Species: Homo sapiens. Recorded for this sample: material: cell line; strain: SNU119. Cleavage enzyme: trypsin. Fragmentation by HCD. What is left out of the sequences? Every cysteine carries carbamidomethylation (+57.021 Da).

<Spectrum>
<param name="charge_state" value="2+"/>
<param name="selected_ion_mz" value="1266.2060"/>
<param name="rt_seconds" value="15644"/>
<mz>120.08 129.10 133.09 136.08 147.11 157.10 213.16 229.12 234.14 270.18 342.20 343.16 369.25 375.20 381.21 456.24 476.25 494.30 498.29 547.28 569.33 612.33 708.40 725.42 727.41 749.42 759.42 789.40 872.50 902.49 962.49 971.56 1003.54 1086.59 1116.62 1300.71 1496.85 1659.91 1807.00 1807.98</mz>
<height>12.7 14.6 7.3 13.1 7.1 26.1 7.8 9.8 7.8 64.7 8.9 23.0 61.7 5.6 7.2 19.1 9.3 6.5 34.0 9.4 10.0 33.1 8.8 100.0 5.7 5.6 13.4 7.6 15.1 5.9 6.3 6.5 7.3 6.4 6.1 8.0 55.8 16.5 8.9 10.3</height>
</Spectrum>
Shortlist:
- (carb)-IIVENLFYPVTLDVLHQIFSK (prob. 99%)
Modifications: carbamylation on the N-terminus | Chemical formula: C121H187N27O32 | Calculated mass: 2530.3835 Da | Mass error: +5.5 ppm | Explained intensity: 82% | Protein: Polypyrimidine tract-binding protein 1 (PTBP1, P26599) | Location: 186-206 | Observed mass: 2530.397 Da
Assignments: [(147.11, "y1 +K"), (234.14, "y2 +S"), (381.21, "y3 +F"), (494.30, "y4 +I"), (759.42, "y6 +HQ"), (971.56, "y8 +VL"), (1086.59, "y9 +D"), (1496.85, "y13"), (157.10, "b1 +(carb)-I"), (270.18, "b2 +I"), (369.25, "b3 +V"), (498.29, "b4 +E"), (612.33, "b5 +N"), (725.42, "b6 +L"), (1659.91, "b14"), (708.40, "b6-NH3"), (129.10, "a1"), (213.16, "int. IV"), (229.12, "int. VE"), (342.20, "int. IVE"), (343.16, "int. VEN"), (375.20, "int. NLF"), (456.24, "int. IVEN"), (120.08, "imm. F"), (136.08, "imm. Y")]